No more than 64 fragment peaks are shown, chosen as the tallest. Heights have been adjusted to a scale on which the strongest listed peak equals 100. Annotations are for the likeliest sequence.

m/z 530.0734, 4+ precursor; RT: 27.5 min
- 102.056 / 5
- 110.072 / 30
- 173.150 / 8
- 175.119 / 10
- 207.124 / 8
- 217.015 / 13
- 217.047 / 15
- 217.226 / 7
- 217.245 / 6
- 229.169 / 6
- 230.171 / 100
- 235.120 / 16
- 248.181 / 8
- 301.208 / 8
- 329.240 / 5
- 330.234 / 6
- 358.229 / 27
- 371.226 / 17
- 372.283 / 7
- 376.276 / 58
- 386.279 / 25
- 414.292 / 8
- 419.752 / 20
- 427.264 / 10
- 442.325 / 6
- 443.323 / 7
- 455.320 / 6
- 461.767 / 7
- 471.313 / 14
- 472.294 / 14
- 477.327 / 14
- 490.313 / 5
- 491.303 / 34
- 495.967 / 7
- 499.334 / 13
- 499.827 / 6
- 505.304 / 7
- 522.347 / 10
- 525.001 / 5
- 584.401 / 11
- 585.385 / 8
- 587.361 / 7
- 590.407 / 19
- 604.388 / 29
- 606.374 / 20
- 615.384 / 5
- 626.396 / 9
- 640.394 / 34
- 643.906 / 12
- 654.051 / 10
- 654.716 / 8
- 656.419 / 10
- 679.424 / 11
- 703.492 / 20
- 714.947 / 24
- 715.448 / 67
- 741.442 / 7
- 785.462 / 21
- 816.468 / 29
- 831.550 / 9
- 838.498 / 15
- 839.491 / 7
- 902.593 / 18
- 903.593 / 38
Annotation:
- 230.171: whole tag
- 376.276: y1
- 640.394: b7^2
- 491.303: y2
- 110.072: H immonium
- 604.388: y3
- 785.462: b5
- 419.752: y5^2
- 371.226: y4^2
- 838.498: y5
- 472.294: b2
- 656.419: b4
- 427.264: b7^3
- 585.385: b3
- 587.361: y3-NH3
- 741.442: y4
- 461.767: b6^2
- 505.304: b9^3
- 102.056: E immonium
Likeliest peptide: [+229.1629]-ELIAEHK[+229.1629]PHIDK[+229.1629]
Match probability: 99%
Molecular formula: C88[13C]12H164N21[15N]3O25 | Explained intensity: 42% | Bond coverage: 10 of 11 | Measured neutral mass: 2116.264 Da

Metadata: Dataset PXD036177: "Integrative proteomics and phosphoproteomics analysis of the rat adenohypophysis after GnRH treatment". Sample source (organism): Rattus norvegicus. Sample conditions: material: adenohypophysis; multiplexed conditions: negative control and GnRH (gonadorelin) treated. Proteolysis was carried out with trypsin. Precursors were fragmented using HCD; instrument: Q Exactive HF.